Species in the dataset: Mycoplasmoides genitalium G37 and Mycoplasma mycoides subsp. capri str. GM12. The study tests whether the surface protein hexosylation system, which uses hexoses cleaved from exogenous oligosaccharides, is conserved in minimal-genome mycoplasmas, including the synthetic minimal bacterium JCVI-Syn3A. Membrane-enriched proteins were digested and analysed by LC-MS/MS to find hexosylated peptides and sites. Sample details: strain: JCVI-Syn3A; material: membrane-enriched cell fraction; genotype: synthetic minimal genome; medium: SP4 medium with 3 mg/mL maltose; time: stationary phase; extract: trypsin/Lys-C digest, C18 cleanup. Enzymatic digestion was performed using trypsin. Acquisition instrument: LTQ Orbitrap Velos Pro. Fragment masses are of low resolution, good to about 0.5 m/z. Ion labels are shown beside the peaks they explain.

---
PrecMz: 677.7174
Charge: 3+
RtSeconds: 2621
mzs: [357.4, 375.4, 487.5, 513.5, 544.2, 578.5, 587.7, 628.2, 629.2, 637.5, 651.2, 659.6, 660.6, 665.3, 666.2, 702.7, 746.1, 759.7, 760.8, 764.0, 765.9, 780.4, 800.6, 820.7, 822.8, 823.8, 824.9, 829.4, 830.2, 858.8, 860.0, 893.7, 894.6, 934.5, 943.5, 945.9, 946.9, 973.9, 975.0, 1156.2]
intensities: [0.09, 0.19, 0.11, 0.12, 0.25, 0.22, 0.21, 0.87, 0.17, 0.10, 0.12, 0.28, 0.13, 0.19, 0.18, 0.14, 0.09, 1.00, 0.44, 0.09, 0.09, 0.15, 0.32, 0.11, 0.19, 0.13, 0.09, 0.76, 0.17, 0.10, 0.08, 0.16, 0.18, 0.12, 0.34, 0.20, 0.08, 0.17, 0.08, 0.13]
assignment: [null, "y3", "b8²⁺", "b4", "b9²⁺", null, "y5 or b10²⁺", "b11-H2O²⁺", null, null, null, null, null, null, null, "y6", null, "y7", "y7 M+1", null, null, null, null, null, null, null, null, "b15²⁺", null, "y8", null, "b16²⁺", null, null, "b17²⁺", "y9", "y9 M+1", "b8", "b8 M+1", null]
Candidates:
1) [Carbamidomethyl]-KVDIPSYLLSVGDLVEVK (confidence 55%)
2) KVD[Carbamidomethyl]IPSYLLSVGDLVEVK (confidence 10%)
3) K[Carbamidomethyl]VDIPSYLLSVGDLVEVK (confidence 5%)
Positional isomers that this scan does not fully resolve.